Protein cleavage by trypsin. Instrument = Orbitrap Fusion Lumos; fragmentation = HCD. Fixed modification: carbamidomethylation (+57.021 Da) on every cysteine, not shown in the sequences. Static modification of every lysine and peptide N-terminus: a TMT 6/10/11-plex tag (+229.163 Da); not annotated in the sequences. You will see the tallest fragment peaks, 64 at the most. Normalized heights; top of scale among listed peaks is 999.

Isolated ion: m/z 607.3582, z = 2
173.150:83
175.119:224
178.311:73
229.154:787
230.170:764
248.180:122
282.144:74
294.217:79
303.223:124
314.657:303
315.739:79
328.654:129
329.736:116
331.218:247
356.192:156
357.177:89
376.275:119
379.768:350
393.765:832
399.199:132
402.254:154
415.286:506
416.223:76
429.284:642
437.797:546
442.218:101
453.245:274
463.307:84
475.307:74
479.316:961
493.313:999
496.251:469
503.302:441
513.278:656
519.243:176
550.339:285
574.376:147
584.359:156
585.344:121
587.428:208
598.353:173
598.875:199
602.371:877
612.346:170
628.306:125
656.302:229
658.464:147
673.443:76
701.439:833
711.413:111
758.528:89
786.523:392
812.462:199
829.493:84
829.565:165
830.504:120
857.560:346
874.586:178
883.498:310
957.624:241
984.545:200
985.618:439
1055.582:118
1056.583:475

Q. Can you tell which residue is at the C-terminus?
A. Arginine, R.

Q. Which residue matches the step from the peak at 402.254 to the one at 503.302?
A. Difference 101.048, in line with threonine (T) (residue mass 101.048).

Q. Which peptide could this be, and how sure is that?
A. TATVVPPSGR (99%)

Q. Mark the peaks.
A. {"y1": 175.119, "y4": 416.223, "y5": 513.278, "y6": 612.346, "y7": 711.413, "y8": 812.462, "y9": 883.498, "b1": 331.218, "b2": 402.254, "b3": 503.302, "b4": 602.371, "b5": 701.439, "y4-17": 399.199, "y5-17": 496.251, "b4-18": 584.359, "a1": 303.223, "a3": 475.307, "a4": 574.376, "a5": 673.443, "parent-18^2": 598.353, "int(PPS)": 282.144, "tag ion": 230.170}

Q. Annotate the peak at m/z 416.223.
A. m/z: 416.223 | Ion: y4 | Description: the last 4 residues (PSGR), charge 1+

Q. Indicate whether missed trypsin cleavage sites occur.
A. No missed sites.

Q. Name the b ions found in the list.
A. b1, b2, b3, b4 and b5.

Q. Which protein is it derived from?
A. Filamin-A (Flna, Q8BTM8), residues 1984 to 1993.